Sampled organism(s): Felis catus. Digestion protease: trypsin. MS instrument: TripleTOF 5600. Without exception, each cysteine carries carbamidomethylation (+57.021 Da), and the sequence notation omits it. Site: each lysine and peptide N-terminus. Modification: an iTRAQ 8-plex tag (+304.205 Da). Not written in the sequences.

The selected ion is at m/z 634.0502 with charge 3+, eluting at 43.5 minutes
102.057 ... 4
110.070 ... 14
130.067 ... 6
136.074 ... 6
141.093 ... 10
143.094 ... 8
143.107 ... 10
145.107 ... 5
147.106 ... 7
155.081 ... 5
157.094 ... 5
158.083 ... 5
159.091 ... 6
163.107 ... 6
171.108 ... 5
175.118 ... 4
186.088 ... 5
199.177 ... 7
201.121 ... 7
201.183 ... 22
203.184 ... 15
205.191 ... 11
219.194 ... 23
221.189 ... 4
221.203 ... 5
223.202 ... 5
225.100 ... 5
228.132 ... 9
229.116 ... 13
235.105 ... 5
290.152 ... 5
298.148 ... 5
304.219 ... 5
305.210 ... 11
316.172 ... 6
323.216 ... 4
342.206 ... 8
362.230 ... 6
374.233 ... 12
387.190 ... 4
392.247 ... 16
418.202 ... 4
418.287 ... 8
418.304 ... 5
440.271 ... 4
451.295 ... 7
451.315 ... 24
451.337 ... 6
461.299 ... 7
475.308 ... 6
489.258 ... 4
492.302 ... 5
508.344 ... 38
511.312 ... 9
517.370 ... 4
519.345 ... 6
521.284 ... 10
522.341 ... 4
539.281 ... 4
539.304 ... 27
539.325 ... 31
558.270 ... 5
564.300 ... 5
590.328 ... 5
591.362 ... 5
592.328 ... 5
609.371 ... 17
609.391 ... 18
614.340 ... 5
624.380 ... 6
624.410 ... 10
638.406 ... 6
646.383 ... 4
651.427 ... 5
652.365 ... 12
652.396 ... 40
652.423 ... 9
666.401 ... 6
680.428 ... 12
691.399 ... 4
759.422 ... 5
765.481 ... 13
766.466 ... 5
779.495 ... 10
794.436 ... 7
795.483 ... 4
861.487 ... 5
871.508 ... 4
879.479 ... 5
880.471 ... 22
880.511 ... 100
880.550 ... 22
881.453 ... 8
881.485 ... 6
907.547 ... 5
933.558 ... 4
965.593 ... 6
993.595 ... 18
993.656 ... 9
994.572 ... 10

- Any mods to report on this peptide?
  No, none.

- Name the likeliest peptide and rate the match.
  SFLLDLLNATGK [99%]

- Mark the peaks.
  342.206,int(LLD)
392.247,b1
451.315,y1
508.344,y2
511.312,a2
609.391,y3
624.410,a3
652.396,b3
680.428,y4
765.481,b4
880.511,b5
907.547,y6
993.595,b6